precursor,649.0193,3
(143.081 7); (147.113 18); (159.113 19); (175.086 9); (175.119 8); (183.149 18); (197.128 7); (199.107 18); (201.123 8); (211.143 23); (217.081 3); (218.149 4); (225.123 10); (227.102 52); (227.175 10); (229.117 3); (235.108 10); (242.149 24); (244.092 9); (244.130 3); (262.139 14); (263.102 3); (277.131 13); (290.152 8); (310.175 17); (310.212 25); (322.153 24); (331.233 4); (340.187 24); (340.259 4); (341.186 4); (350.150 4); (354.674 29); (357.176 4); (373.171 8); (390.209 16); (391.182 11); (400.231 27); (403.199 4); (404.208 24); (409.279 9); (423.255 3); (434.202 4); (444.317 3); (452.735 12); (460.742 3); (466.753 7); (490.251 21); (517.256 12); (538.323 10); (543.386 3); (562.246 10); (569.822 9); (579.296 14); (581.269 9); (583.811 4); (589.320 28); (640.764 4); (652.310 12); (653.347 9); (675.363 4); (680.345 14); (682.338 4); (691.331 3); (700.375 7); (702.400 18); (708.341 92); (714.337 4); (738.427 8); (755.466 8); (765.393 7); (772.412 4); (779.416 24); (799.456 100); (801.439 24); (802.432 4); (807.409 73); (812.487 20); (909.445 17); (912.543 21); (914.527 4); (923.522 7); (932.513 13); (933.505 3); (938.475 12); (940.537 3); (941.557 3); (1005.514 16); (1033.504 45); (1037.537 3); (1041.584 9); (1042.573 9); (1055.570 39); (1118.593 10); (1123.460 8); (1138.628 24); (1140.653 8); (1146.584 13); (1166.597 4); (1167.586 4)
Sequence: GHRVEEVPELPLVVEDK, 0.99
PTMs: none; Chemical formula: C86H141N23O28; Mass error: +2.3 ppm; Share of listed intensity explained: 64%; From protein: Large ribosomal subunit protein uL4 (Rpl4-ps1, A0A8I6ASF5); Position in protein: 141-157; Order not fixed by the main ion series: G1-E5
Annotated peaks:
y1 147.113
y2 262.139
y3 391.182
y4 490.251
y5 589.320
y6 702.400
y7 799.456
y7^2 400.231
y8 912.543
y9 1041.584
y10 1138.628
y10^2 569.822
b5 579.296
b5^2 290.152
b6 708.341
b6^2 354.674
b7 807.409
b7^2 404.208
b8^2 452.735
b9 1033.504
b9^2 517.256
b10 1146.584
y2-18 244.130
y3-18 373.171
y12-17^2 675.363
a6 680.345
a7 779.416
a9 1005.514
a10 1118.593
internal LP-28 183.149
internal VP 197.128
internal PE-28 199.107
internal VE-28 201.123
internal LP 211.143
internal PE 227.102
internal VE 229.117
internal PLV 310.212
internal PEL 340.187
internal PLVV 409.279
internal PLVVE 538.323
internal PLVVED 653.347

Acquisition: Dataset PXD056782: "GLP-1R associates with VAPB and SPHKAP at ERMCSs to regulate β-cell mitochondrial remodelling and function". The sample under study is from Rattus norvegicus. Proteolysis was carried out with trypsin. Instrument: Q Exactive, HCD.